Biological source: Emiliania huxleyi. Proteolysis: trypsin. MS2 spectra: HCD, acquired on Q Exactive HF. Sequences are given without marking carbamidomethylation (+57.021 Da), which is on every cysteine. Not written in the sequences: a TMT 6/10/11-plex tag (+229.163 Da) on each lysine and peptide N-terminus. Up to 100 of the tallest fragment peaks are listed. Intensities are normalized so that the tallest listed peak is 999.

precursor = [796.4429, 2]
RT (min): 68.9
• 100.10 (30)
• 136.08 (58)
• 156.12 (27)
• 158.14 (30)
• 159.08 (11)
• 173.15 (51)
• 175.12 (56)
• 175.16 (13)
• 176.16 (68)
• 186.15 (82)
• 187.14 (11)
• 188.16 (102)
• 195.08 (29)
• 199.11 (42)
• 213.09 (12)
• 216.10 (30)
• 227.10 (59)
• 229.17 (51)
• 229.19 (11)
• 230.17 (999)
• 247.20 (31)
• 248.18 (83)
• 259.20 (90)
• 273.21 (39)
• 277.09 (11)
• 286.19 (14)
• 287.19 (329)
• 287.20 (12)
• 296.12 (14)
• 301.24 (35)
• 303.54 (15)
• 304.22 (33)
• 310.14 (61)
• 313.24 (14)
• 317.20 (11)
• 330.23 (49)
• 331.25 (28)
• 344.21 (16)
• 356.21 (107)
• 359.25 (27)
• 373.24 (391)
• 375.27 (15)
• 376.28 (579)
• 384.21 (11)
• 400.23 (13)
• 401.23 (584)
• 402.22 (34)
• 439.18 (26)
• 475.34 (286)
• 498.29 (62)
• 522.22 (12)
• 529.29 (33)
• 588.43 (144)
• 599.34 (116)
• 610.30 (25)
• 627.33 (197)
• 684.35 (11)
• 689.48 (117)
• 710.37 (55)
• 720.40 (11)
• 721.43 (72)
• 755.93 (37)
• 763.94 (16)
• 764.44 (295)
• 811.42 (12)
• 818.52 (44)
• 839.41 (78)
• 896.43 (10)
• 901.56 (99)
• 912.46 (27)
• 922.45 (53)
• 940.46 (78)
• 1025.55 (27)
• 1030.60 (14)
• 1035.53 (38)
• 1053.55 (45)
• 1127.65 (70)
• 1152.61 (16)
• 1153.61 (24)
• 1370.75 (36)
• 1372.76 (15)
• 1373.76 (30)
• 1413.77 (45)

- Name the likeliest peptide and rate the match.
  GNPEM(ox)ETIVK (0.99)

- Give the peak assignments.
    376.28 y1 +K
  475.34 y2 +V
  588.43 y3 +I
  689.48 y4 +T
  818.52 y5 +E
  287.19 b1 +G
  401.23 b2 +N
  498.29 b3 +P
  627.33 b4 +E
  359.25 y1-NH3
  901.56 y6-CH4SO
  1030.60 y7-CH4SO
  1127.65 y8-CH4SO
  384.21 b2-NH3
  610.30 b4-NH3
  710.37 b5-CH4SO
  839.41 b6-CH4SO
  940.46 b7-CH4SO
  1053.55 b8-CH4SO
  1152.61 b9-CH4SO
  259.20 a1
  373.24 a2
  599.34 a4
  764.44 prec-CH4SO²⁺
  199.11 internal PE-CO
  227.10 internal PE
  277.09 internal EM(ox)
  230.17 tag ion

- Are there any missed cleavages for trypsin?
  No.

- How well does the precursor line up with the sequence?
  Compared with the calculated m/z (796.4419), the error amounts to +1.2 ppm.

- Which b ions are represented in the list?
  b1, b2, b3 and b4.